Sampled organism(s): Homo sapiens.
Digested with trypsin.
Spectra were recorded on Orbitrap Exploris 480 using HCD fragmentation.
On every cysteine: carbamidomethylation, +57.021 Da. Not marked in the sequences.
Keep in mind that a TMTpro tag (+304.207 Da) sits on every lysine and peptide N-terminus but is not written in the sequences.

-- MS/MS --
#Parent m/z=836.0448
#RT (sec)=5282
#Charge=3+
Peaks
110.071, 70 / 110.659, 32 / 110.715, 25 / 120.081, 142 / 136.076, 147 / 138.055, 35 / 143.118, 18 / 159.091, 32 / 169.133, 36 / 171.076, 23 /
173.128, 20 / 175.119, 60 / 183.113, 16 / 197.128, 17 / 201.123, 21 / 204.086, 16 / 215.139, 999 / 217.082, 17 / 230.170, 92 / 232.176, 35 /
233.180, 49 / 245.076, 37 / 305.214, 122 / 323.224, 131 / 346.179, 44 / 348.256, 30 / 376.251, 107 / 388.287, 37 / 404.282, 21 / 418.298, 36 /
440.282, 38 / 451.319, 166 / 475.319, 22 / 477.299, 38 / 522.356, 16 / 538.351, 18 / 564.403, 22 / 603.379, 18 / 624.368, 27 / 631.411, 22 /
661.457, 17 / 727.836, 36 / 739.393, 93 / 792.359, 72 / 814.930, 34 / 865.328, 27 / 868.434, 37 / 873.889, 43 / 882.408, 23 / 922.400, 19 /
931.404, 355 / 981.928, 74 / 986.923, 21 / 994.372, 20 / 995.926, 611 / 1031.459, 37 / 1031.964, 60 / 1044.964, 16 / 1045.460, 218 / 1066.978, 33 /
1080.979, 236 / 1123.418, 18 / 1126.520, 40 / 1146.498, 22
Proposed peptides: {"ATFDEEEGRDEYDEVAMPV": 0.99}
PTMs: only the fixed ones
Chemical formula: C101[13C]7H161N23[15N]2O41S
Monoisotopic mass: 2505.1178 Da
Precursor error: -2.1 ppm
Explained intensity: 70%
Bonds covered: 14 of 18
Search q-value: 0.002
Protein: Band 3 anion transport protein (SLC4A1, P02730)
Explained peaks: 215.139 y2+ +PV, 346.179 y3+ +M, 376.251 b1+ +A, 477.299 b2+ +T, 624.368 b3+ +F, 739.393 b4+ +D, 868.434 b5+ +E, 1126.520 b7+ +EE, 727.836 b10++ +GRD, 792.359 b11++ +E, 873.889 b12++ +Y, 931.404 b13++ +D, 995.926 b14++ +E, 1045.460 b15++ +V, 1080.979 b16++ +A, 1146.498 b17++ +M, 197.128 y2-H2O+, 922.400 b13-H2O++, 986.923 b14-H2O++, 348.256 a1+, 217.082 internal DE-CO, 245.076 internal DE, 120.081 immonium F, 136.076 immonium Y, 305.214 intact tag